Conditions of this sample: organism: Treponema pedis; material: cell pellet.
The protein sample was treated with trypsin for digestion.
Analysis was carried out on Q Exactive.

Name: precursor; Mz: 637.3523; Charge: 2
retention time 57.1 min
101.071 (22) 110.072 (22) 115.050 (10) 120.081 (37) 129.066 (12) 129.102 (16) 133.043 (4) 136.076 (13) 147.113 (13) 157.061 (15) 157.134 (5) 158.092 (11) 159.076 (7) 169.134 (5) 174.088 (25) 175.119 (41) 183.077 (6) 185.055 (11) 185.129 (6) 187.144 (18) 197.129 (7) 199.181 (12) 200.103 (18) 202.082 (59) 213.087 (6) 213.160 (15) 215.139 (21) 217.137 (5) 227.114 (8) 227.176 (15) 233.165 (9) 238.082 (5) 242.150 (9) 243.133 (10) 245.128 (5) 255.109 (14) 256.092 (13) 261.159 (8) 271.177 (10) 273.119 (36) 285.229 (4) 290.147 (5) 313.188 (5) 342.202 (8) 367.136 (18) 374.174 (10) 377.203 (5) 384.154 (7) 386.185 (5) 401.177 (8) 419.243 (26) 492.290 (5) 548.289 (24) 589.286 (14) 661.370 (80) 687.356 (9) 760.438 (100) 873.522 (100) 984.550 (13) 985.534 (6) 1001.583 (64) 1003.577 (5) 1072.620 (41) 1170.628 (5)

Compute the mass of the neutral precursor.
It comes to 1272.690 Da, via (m/z − 1.00728) × 2.

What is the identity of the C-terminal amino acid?
Arginine, written R.

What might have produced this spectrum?
NSAQLVLEMIR
Confidence: almost certain, 99%
Next best: n/a

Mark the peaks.
ion	m/z
y1	175.119
y3	419.243
y4	548.289
y5	661.370
y6	760.438
y7	873.522
y8	1001.583
y9	1072.620
b2	202.082
b3	273.119
b4	401.177
y1-NH3	158.092
y2-NH3	271.177
y8-NH3	984.550
y8-H2O++	492.290
b2-NH3	185.055
b3-H2O	255.109
b3-NH3	256.092
b4-NH3	384.154
a2	174.088
a3	245.128
internal SA	159.076
internal AQ	200.103
internal LV	213.160
internal LE-CO	215.139
internal QL	242.150
internal LE	243.133
internal AQL	313.188
internal VLE	342.202
internal LEM	374.174
Imm-Q	101.071

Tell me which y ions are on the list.
y1, y3, y4, y5, y6, y7, y8 and y9.